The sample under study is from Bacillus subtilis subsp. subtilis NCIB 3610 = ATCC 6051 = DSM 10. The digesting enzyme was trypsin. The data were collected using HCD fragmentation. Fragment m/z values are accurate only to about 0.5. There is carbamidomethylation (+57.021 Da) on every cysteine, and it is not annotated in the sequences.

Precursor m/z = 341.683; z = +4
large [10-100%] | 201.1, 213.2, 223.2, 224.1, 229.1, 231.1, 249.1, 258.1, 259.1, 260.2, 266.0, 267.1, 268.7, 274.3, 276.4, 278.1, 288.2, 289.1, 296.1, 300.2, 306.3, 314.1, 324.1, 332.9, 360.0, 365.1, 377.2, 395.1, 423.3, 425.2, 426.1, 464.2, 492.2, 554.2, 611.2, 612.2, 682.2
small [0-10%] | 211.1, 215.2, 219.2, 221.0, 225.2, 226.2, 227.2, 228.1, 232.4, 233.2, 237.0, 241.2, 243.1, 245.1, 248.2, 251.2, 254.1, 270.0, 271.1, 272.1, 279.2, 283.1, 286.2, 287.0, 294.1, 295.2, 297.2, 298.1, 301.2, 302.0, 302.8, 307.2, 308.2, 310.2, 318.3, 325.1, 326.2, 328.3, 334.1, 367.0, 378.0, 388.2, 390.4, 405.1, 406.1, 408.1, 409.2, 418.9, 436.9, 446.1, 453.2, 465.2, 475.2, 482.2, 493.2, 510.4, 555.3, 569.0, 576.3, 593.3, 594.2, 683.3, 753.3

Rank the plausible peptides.
KFFSTAAGEHLR
Assignment confidence: near certain, 99%

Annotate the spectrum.
213.2: y3 2+, 258.1: b2-H2O, 259.1: b2-NH3, 271.1: y2-NH3, 288.2: y2, 306.3: b5 2+ or y5 2+, 377.2: y7 2+ or b7 2+, 405.1: b3-H2O, 423.3: b3, 425.2: y3, 426.1: y3 iso1, 492.2: b4-H2O, 554.2: y4, 555.3: y4 iso1, 593.3: b5-H2O or y5-H2O, 611.2: y5 or b5, 682.2: b6 or y6

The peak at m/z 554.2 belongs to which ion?
At m/z 554.2: y4, corresponding to the last 4 residues (EHLR), charge 1+.